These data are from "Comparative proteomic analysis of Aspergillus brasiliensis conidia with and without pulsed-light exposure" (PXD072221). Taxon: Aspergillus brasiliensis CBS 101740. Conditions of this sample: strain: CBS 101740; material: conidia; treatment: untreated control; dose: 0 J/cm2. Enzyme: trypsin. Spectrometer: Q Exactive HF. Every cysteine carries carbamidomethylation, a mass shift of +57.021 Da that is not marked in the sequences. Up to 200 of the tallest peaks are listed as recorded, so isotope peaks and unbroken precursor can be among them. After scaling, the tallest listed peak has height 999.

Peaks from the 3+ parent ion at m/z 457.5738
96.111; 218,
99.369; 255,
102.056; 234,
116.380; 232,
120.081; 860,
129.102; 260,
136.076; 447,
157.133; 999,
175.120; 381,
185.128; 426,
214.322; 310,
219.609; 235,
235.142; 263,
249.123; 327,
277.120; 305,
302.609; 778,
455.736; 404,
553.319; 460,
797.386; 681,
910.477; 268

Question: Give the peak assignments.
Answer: 157.133 a2, 120.081 Imm-F, 797.386 y6, 553.319 y4, 185.128 b2, 455.736 y7++, 175.120 y1, 249.123 internal-EF-CO, 277.120 internal-EF, 910.477 y7, 102.056 Imm-E

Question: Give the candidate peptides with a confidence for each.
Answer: ALEFLEDHQLR
Confidence: 0.99

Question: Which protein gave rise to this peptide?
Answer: Terpene cyclase/mutase family member (ASPBRDRAFT_45616, A0A1L9UCG6), residues 424 to 434.

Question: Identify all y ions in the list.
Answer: y1, y4, y6 and y7.

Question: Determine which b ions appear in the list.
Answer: b2.

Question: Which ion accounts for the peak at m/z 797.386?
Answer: That's y6 at m/z 797.386, in other words the last 6 residues (EDHQLR), charge 1+.